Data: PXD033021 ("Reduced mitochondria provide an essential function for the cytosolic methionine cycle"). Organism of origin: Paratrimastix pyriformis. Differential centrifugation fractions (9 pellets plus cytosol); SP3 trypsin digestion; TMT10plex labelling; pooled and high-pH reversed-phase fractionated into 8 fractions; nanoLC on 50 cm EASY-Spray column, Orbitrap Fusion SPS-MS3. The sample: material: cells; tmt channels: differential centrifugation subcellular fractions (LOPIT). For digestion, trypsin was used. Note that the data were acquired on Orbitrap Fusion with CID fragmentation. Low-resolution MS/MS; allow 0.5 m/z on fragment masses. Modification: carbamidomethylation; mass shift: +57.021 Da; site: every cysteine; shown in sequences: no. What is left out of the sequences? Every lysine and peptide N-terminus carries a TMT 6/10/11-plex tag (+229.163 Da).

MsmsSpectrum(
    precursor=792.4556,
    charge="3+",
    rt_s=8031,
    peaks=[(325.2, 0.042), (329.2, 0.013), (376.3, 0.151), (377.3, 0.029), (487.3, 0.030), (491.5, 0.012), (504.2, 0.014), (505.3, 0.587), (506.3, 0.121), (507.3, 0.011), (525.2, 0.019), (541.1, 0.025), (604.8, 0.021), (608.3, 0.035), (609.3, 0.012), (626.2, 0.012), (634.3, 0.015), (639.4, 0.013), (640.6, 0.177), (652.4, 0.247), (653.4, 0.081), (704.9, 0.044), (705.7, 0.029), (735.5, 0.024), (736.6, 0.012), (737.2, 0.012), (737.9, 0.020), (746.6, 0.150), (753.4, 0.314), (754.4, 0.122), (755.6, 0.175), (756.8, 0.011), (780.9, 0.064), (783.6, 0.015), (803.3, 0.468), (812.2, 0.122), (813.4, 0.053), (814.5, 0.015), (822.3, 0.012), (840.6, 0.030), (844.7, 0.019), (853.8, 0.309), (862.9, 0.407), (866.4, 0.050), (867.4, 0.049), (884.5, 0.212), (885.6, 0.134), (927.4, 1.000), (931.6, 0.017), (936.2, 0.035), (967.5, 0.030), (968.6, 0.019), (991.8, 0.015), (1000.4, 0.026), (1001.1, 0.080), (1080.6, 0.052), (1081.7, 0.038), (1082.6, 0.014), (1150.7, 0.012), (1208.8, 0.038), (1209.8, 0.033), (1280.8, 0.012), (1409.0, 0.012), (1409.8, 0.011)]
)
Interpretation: VILEEAPVQAETITFEK
P(correct): 99%
Close rivals: n/a
Mods: only the fixed ones; Molecular formula: C103[13C]8H181N21[15N]2O33; Matched intensity: 81%; Cleavages seen: 11 of 16; Protein match: Narbonolide/10-deoxymethynolide synthase PikA1 (PAPYR_8948, A0ABQ8U9J5); Residues: 12076-12092; Taxon: Paratrimastix pyriformis
Peak assignments: 927.4 -> b15-H2O^2; 505.3 -> y2; 803.3 -> b13-H2O^2; 862.9 -> b14^2; 753.4 -> y4; 652.4 -> y3; 884.5 -> b6; 640.6 -> b10^2; 755.6 -> b12^2; 376.3 -> y1; 746.6 -> y11^2 or b12-H2O^2; 885.6 -> b6 M+1; 812.2 -> b13^2; 754.4 -> y4 M+1; 506.3 -> y2 M+1; 653.4 -> y3 M+1; 1080.6 -> b8; 704.9 -> b11^2; 1208.8 -> b9; 1081.7 -> b8 M+1; 936.2 -> b15^2; 1209.8 -> b9 M+1; 487.3 -> y2-H2O; 1000.4 -> b16^2; 541.1 -> b8^2; 735.5 -> y4-H2O; 604.8 -> b9^2; 329.2 -> b1; 736.6 -> y4-H2O M+1